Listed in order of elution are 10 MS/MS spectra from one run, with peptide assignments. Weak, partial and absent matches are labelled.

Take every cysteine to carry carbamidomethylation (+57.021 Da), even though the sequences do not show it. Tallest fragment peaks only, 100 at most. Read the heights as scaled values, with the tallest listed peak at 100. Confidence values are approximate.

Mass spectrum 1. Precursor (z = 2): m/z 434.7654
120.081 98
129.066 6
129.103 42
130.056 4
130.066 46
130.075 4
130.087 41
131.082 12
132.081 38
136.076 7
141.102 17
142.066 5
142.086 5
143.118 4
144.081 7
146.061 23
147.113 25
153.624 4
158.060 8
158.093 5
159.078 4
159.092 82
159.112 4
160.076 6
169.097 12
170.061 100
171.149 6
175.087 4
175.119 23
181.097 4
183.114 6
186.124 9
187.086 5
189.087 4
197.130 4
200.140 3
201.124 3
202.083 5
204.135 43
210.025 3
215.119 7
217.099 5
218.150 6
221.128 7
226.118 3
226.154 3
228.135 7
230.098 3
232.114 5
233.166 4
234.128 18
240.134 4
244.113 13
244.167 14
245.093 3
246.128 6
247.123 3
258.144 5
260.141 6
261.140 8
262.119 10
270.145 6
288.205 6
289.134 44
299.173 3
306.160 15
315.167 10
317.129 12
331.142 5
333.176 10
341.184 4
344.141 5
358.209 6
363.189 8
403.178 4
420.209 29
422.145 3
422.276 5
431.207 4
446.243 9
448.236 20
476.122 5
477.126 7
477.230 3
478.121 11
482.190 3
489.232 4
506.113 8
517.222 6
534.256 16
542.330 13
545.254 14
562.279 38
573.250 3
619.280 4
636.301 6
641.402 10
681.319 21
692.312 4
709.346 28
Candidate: GAVVALNPK - 90%
Modifications: none
Formula: C39H69N11O11
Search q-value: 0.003
Fragment annotation: b2+ at 129.066, y1-H2O+ at 129.103, y1-NH3+ at 130.087, y1+ at 147.113, a3+ at 200.140, y2-H2O+ at 226.154, b3+ at 228.135, y2+ at 244.167, y3-NH3+ at 341.184, y3+ at 358.209, y5+ at 542.330, y6+ at 641.402

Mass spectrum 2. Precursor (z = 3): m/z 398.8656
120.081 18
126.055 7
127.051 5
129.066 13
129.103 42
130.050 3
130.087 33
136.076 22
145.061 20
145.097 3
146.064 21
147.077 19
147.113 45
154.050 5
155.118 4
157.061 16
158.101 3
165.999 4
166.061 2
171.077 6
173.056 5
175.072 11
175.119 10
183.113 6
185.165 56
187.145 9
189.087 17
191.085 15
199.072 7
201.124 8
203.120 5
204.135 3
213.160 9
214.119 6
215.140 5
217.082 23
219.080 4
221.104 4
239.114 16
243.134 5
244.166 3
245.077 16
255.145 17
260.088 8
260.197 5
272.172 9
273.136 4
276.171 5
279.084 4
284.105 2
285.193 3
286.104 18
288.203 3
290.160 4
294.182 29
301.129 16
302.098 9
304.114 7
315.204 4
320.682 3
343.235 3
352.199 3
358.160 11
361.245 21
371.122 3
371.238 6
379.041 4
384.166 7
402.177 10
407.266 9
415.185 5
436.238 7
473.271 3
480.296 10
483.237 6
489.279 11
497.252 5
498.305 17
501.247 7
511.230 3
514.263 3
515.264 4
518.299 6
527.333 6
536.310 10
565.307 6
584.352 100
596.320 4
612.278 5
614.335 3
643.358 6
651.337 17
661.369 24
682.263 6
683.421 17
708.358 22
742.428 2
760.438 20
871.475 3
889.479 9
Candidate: MSSEVYHTLK - 99%
Modifications: none
Formula: C52H83N13O17S
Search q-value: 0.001
Fragment annotation: y1-H2O+ at 129.103, y1-NH3+ at 130.087, Y immonium at 136.076, y1+ at 147.113, a2+ at 191.085, b2+ at 219.080, y2+ at 260.197, internal SSE-H2O at 286.104, internal SSE at 304.114, y3-H2O+ at 343.235, internal HTL at 352.199, y3+ at 361.245, internal YHT-H2O at 384.166, internal YHT at 402.177, y7-H2O++ at 436.238, y4-H2O+ at 480.296, y4+ at 498.305, internal VYHT at 501.247, internal YHTL at 515.264, y5-H2O+ at 643.358, y5+ at 661.369, y6-H2O+ at 742.428, y6+ at 760.438, y7-H2O+ at 871.475, y7+ at 889.479

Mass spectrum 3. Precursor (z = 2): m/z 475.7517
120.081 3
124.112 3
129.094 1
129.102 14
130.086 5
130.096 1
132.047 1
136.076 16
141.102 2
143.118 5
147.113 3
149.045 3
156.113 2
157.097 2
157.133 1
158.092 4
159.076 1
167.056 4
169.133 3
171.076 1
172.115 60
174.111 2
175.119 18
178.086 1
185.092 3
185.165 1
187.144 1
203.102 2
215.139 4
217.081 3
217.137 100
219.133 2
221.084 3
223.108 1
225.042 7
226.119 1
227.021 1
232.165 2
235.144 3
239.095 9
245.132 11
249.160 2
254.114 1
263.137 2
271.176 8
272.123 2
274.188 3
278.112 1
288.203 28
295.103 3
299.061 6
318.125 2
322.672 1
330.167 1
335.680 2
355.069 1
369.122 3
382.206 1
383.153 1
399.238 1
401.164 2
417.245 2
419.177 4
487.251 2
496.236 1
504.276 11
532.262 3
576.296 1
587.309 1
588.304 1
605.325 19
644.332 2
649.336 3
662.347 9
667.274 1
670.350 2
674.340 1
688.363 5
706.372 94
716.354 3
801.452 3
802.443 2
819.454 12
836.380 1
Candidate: MITTSEIR - 99%
Modifications: none
Formula: C39H71N11O14S
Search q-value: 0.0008
Fragment annotation: y1-NH3+ at 158.092, y1+ at 175.119, internal TT-H2O at 185.092, internal IT-CO at 187.144, internal TT at 203.102, internal IT at 215.139, internal SE at 217.081, a2+ at 217.137, b2+ at 245.132, y2-NH3+ at 271.176, y2+ at 288.203, internal SEI at 330.167, y3-H2O+ at 399.238, y3+ at 417.245, internal TTSE at 419.177, y4-NH3+ at 487.251, y4+ at 504.276, y5-H2O+ at 587.309, y5-NH3+ at 588.304, y5+ at 605.325, y6-H2O+ at 688.363, y6+ at 706.372, y7-H2O+ at 801.452, y7+ at 819.454

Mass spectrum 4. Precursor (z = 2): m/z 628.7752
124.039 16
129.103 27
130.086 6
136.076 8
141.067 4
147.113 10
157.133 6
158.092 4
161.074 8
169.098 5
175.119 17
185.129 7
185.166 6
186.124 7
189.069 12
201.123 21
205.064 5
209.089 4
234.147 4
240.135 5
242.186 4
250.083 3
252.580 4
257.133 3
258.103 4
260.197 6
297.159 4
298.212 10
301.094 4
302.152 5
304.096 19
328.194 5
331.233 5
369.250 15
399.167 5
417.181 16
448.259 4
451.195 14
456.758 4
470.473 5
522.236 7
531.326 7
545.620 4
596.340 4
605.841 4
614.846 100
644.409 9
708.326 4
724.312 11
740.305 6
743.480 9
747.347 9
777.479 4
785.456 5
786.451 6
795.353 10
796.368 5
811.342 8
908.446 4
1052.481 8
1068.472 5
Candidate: GM(ox)GSLAAMACGSK - 80% / GMGSLAAM(ox)ACGSK - 5%
These differ only in where the modification sits.
Fragment annotation, assuming the first: y1-H2O+ at 129.103, y1-NH3+ at 130.086, b2-CH4SO+ at 141.067, y1+ at 147.113, b2+ at 205.064, y2+ at 234.147, y4+ at 451.195, y5+ at 522.236, y7+ at 724.312, y8+ at 795.353, y9+ at 908.446, y11+ at 1052.481

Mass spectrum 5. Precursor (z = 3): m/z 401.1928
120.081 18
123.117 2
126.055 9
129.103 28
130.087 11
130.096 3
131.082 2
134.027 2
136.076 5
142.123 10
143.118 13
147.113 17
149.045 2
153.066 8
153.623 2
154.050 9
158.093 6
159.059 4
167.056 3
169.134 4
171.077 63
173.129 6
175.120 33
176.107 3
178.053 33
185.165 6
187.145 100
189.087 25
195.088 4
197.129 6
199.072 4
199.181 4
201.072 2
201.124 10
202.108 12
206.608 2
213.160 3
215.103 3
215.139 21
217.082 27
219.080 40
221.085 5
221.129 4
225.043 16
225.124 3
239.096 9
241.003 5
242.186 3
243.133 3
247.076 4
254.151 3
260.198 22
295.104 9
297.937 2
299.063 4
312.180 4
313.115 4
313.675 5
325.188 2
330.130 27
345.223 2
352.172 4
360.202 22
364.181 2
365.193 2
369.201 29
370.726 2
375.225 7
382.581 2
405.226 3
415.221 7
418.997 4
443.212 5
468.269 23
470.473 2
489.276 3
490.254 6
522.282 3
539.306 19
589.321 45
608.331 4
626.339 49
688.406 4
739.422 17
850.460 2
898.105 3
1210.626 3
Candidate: DMSEISAVGHR - 99%
Modifications: none
Formula: C48H80N16O18S
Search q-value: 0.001
Fragment annotation: y1-NH3+ at 158.093, y1+ at 175.120, a2+ at 219.080, b2+ at 247.076, y2+ at 312.180, y6++ at 313.675, y3-NH3+ at 352.172, internal AVGH at 365.193, y3+ at 369.201, y4+ at 468.269, y5-NH3+ at 522.282, y5+ at 539.306, y6-H2O+ at 608.331, y6+ at 626.339, y7+ at 739.422, y8-H2O+ at 850.460

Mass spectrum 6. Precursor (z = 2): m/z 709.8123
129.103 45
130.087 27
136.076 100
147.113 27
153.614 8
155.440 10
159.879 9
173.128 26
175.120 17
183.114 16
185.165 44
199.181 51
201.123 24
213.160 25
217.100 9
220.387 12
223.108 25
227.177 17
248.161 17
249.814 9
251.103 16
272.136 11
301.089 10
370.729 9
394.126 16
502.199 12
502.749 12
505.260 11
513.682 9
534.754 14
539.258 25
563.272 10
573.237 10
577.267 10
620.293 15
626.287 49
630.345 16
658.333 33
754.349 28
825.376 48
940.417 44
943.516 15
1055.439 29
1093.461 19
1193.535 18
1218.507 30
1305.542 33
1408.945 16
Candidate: ISYDDAQSSYNR - 99%
Modifications: none
Formula: C59H87N17O24
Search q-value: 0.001
Fragment annotation: Y immonium at 136.076, a2+ at 173.128, y1+ at 175.120, b2-H2O+ at 183.114, b2+ at 201.123, internal SY-CO at 223.108, internal SY at 251.103, y2-NH3+ at 272.136, internal YDD at 394.126, y4+ at 539.258, y5+ at 626.287, y6+ at 754.349, y7+ at 825.376, y8+ at 940.417, y9+ at 1055.439, y10+ at 1218.507, y11+ at 1305.542

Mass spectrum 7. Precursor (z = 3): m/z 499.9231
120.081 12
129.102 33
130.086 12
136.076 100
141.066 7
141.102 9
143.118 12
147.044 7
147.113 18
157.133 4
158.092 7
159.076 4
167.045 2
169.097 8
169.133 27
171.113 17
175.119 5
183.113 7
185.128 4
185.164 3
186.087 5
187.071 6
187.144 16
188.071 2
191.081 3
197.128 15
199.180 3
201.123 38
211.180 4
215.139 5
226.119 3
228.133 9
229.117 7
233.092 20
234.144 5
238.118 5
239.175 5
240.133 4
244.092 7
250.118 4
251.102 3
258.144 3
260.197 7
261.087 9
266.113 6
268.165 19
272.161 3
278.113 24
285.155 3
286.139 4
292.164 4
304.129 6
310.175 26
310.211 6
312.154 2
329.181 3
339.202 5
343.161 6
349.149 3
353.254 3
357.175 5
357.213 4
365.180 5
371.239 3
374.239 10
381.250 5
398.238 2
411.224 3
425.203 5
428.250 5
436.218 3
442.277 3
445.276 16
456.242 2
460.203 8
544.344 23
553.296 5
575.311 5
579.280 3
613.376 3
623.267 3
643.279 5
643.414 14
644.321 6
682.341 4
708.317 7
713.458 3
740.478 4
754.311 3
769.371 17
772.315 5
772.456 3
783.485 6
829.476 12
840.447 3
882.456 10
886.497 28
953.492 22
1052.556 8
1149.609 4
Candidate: YNAPVAISEKDYK - 99%
Modifications: none
Formula: C68H104N16O22
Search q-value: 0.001
Fragment annotation: y1-H2O+ at 129.102, y1-NH3+ at 130.086, Y immonium at 136.076, y1+ at 147.113, a2+ at 250.118, b2-NH3+ at 261.087, internal APV at 268.165, internal AIS at 272.161, b2+ at 278.113, y2-H2O+ at 292.164, y2+ at 310.175, internal APVA at 339.202, b3+ at 349.149, internal PVAI at 381.250, y3+ at 425.203, internal SEKD at 460.203, y4+ at 553.296, y10++ at 575.311, y5+ at 682.341, y6+ at 769.371, y7+ at 882.456, y8+ at 953.492, y9+ at 1052.556, y10+ at 1149.609

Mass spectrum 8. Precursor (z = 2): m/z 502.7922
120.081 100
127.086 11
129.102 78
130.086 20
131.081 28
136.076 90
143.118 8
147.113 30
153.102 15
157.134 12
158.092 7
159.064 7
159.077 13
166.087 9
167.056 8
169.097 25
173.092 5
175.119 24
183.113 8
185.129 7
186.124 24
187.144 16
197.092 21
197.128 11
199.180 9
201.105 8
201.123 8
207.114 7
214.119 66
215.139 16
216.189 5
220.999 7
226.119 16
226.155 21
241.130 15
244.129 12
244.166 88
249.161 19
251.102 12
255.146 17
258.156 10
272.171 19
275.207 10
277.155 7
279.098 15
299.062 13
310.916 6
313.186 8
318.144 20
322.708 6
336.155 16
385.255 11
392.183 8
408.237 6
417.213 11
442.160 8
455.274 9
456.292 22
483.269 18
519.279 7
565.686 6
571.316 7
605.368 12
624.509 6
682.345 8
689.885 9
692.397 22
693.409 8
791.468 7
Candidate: VNVSFTIPK - 98%
Modifications: none
Formula: C47H77N11O13
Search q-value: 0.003
Fragment annotation: F immonium at 120.081, y1-H2O+ at 129.102, y1-NH3+ at 130.086, y1+ at 147.113, a2+ at 186.124, b2-NH3+ at 197.092, b2+ at 214.119, y2-H2O+ at 226.155, y2+ at 244.166, b3+ at 313.186, internal SFT-H2O at 318.144, internal SFT at 336.155, y5+ at 605.368, y6+ at 692.397, y7+ at 791.468

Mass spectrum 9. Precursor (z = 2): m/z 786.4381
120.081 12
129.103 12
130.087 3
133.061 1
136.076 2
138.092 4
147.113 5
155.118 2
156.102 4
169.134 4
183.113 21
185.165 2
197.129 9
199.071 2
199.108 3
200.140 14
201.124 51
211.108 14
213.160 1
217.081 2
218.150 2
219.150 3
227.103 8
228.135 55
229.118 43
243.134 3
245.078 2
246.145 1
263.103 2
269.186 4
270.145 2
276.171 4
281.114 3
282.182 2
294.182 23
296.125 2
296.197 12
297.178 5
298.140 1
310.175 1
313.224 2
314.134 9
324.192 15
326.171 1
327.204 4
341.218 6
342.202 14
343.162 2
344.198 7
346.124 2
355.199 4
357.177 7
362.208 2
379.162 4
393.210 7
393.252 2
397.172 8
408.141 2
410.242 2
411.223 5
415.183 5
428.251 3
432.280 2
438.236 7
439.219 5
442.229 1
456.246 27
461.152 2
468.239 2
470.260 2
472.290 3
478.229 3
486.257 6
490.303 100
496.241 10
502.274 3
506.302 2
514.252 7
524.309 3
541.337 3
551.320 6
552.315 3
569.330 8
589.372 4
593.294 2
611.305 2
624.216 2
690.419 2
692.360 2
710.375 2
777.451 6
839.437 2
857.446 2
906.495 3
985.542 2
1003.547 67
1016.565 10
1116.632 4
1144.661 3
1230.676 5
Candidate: EVINIPESTVPVFK - 99%
Modifications: none
Formula: C73H118N16O22
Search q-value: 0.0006
Fragment annotation: F immonium at 120.081, y1-H2O+ at 129.103, y1-NH3+ at 130.087, y1+ at 147.113, internal VP-CO at 169.134, internal VI-CO at 185.165, internal VP at 197.129, internal ES-H2O at 199.071, internal PE-CO at 199.108, internal IN-CO at 200.140, a2+ at 201.124, b2-H2O+ at 211.108, internal VI at 213.160, internal ES at 217.081, internal PE at 227.103, internal IN at 228.135, b2+ at 229.118, y2-H2O+ at 276.171, y2+ at 294.182, internal PES-H2O at 296.125, internal VPV at 296.197, internal PES at 314.134, b3-H2O+ at 324.192, internal VIN at 327.204, internal INI at 341.218, b3+ at 342.202, internal PVF at 344.198, y3+ at 393.252, internal PEST at 415.183, a4+ at 428.251, b4-H2O+ at 438.236, b4-NH3+ at 439.219, b4+ at 456.246, y4-H2O+ at 472.290, y4+ at 490.303, y9++ at 502.274, internal PESTV at 514.252, a5+ at 541.337, b5-H2O+ at 551.320, b5+ at 569.330, y5+ at 589.372, internal PESTVP at 611.305, y6+ at 690.419, y7+ at 777.451, y8+ at 906.495, y9-H2O+ at 985.542, y9+ at 1003.547, y10+ at 1116.632, y11+ at 1230.676

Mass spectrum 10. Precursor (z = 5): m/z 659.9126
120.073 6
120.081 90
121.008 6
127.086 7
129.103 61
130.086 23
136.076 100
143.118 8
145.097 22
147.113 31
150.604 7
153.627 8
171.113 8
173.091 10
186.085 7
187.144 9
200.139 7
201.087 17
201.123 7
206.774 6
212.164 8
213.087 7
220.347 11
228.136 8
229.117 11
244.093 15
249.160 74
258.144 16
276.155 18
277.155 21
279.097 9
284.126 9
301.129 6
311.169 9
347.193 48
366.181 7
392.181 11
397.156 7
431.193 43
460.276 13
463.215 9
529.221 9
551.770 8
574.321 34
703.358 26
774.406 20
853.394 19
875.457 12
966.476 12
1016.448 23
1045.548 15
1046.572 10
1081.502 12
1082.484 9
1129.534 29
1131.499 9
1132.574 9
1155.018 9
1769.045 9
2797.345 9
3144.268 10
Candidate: IYDAMLHDGLIDSFNNYHMGITAENIAEK - 99%
Modifications: none
Formula: C145H219N37O47S2
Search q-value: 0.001
Fragment annotation: F immonium at 120.081, y1-H2O+ at 129.103, y1-NH3+ at 130.086, Y immonium at 136.076, internal GL-CO at 143.118, internal TA-CO at 145.097, y1+ at 147.113, internal GL at 171.113, internal TA at 173.091, internal NI-CO at 200.139, internal AE at 201.087, internal ID-CO at 201.123, internal NI at 228.136, internal ID at 229.117, internal EN at 244.093, a2+ at 249.160, y2-H2O+ at 258.144, y2+ at 276.155, b2+ at 277.155, internal YD at 279.097, internal YH at 301.129, y3+ at 347.193, b3+ at 392.181, internal DAML at 431.193, y4+ at 460.276, b4+ at 463.215, y5+ at 574.321, y6+ at 703.358, y7+ at 774.406, b15++ at 853.394, y8+ at 875.457, b9+ at 1016.448, y10+ at 1045.548, b10+ at 1129.534

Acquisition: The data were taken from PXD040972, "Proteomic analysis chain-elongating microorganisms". A chain-elongating enrichment culture dominated by Clostridium kluyveri was grown in batch bioreactors with ethanol as the only substrate (or with added acetate or butyrate) to test whether the catabolic stoichiometry shifts, for example to direct ethanol-to-hexanoate conversion. Whole-cell shotgun proteomics compared biomass from the inoculum with samples taken at the start of later metabolic phases of the ethanol-only batch, each injected in technical replicate. The sample: organism: Clostridium kluyveri-dominated enrichment culture; material: cell pellet; medium: mineral medium. Proteins were digested with trypsin. The fragmentation method was HCD, and the measurements were made on Q Exactive.